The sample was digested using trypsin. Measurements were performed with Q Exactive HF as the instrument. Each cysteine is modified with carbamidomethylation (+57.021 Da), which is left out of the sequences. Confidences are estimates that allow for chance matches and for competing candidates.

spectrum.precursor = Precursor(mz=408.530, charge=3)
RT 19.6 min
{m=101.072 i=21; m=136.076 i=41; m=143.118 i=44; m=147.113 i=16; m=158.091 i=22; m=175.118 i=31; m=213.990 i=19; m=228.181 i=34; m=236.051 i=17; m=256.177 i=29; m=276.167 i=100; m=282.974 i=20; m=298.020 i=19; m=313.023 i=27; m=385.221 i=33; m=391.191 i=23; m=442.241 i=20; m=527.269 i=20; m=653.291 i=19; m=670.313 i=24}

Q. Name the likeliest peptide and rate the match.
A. RVEGNNYDTR (secure, 99%)

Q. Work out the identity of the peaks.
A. Y immonium (136.076), y1-NH3 (158.091), y1 (175.118), a2 (228.181), b2 (256.177), y2 (276.167), b3 (385.221), y3 (391.191), b4 (442.241), b6-NH3 (653.291)

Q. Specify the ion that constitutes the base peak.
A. m/z 276.167 is due to y2, that is, the last 2 residues (TR), charge 1+.

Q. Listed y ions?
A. y1, y2 and y3.